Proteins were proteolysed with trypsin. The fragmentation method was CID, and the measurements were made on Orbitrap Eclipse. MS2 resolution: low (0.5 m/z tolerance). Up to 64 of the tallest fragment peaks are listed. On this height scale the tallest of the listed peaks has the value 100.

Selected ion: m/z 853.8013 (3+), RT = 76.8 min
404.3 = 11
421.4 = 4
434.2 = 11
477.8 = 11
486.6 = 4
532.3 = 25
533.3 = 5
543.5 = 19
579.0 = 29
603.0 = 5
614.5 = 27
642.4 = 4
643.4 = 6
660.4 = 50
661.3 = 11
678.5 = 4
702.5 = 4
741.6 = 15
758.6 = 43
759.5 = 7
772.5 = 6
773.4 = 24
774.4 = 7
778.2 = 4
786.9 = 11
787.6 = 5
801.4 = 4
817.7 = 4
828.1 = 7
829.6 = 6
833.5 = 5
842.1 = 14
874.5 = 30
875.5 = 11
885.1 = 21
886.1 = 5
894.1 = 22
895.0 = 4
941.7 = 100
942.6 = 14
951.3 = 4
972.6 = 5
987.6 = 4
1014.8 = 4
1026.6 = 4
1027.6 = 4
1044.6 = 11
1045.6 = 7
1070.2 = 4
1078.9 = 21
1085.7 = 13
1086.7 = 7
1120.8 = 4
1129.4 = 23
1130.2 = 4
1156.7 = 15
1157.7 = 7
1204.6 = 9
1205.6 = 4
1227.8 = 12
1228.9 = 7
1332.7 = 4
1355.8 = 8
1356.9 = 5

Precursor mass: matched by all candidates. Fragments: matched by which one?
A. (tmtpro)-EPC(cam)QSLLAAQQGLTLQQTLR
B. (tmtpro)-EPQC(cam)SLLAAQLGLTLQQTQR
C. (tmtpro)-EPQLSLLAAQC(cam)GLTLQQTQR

(C)
Matched b and y ions by option: 10 for A, 15 for B and 21 for C.

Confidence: confident, 99%
Peak identities:
404.3 y3
434.2 b1
532.3 y4
533.3 y4 13C
543.5 b7^2+
579.0 b8^2+
603.0 y10^2+
614.5 b9^2+
643.4 y5-17
660.4 y5
661.3 y5 13C
678.5 b10^2+
702.5 y12^2+
758.6 b11^2+
772.5 b4
773.4 y6
774.4 y6 13C
786.9 b12^2+
842.1 y15-18^2+
874.5 y7
875.5 y7 13C
885.1 b14-18^2+
894.1 b14^2+
941.7 b15-18^2+
951.3 y17^2+
972.6 b6
987.6 y8
1026.6 y9-18
1027.6 y9-17
1044.6 y9
1045.6 y9 13C
1078.9 b17^2+
1085.7 b7
1086.7 b7 13C
1129.4 b18^2+
1156.7 b8
1157.7 b8 13C
1204.6 y10
1205.6 y10 13C
1227.8 b9
1228.9 b9 13C
1332.7 y11
1355.8 b10
1356.9 b10 13C